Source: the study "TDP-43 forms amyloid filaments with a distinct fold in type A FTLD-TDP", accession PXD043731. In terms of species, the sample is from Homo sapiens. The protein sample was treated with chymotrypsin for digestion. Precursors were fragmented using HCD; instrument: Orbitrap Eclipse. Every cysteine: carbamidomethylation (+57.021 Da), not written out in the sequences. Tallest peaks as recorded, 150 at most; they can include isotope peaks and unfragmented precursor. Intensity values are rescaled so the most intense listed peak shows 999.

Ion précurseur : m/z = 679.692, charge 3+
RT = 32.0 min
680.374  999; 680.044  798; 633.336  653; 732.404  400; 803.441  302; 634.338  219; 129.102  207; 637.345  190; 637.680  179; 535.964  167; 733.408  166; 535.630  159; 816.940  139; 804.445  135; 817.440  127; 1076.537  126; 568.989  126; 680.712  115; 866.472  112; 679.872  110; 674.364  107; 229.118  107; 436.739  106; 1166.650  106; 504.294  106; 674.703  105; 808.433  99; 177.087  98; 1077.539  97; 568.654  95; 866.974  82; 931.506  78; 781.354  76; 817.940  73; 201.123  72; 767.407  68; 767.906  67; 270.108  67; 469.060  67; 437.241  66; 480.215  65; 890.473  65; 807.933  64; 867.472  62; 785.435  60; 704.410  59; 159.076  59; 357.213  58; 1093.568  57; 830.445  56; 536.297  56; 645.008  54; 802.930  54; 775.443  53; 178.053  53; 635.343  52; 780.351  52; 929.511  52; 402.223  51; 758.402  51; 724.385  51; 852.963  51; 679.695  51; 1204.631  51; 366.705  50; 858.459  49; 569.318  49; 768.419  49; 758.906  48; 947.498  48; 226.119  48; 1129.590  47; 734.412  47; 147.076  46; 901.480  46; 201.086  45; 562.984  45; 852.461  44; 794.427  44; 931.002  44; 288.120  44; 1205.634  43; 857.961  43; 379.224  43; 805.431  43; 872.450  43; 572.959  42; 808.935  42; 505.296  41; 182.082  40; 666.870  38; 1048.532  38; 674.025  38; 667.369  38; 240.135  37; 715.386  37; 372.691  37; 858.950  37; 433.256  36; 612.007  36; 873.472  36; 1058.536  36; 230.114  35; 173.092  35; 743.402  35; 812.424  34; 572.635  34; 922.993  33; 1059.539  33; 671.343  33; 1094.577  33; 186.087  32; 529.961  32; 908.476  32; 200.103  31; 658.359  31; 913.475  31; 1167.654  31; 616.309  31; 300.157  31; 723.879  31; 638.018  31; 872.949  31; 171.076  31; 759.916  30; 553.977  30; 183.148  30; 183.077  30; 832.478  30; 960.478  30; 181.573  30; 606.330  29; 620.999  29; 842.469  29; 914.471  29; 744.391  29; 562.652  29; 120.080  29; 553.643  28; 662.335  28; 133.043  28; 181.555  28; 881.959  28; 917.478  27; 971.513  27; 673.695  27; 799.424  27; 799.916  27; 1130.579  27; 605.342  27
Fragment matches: 177.09 -> y2+, 433.26 -> b3+, 504.29 -> b4+, 633.34 -> b5+, 732.40 -> b6+, 366.71 -> b6++, 803.44 -> b7+, 402.22 -> b7++, 890.47 -> b8+, 947.50 -> b9+, 1076.54 -> b10+, 1204.63 -> b11+, 666.87 -> b12++, 767.41 -> b14++, 816.94 -> b15++, 866.47 -> b16++, 931.00 -> b17++, 159.08 -> y2-H2O+, 288.12 -> y3-H2O+, 1129.59 -> y11-H2O+, 1130.58 -> y11-NH3+, 616.31 -> b5-NH3+, 785.44 -> b7-H2O+, 436.74 -> b8-H2O++, 1058.54 -> b10-H2O+, 658.36 -> b12-NH3++, 758.40 -> b14-H2O++, 807.93 -> b15-H2O++, 808.43 -> b15-NH3++, 857.96 -> b16-NH3++, 605.34 -> a5+, 704.41 -> a6+, 775.44 -> a7+, 673.70 -> p-H2O+++, 679.70 -> p+++, 173.09 -> int AE-CO, 183.08 -> int AE-H2O, 201.09 -> int AE, 201.12 -> int EV-CO, 229.12 -> int EV, 300.16 -> int AEV, 437.24 -> b8-H2O++ 13C, 505.30 -> b4+ 13C, 634.34 -> b5+ 13C, 635.34 -> b5+ 13C2, 667.37 -> b12++ 13C, 674.03 -> p-H2O+++ 13C, 733.41 -> b6+ 13C, 734.41 -> b6+ 13C2, 758.91 -> b14-H2O++ 13C, 767.91 -> b14++ 13C, 804.45 -> b7+ 13C, 808.94 -> b15-NH3++ 13C, 817.44 -> b15++ 13C, 817.94 -> b15++ 13C2, 858.46 -> b16-NH3++ 13C, 866.97 -> b16++ 13C, 867.47 -> b16++ 13C2, 931.51 -> b17++ 13C, 1059.54 -> b10-H2O+ 13C, 1077.54 -> b10+ 13C, 1205.63 -> b11+ 13C
Plausible peptides:
#1 RYLAEVASGEKKNSVVEAS	firm
PTMs: none; Chemical formula: C87H145N25O31; Calculated mass: 2036.0538 Da; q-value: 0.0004; Termini: one end was not made by the enzyme; Stretches of unproven order: R1-L3, N13-S14, A18-S19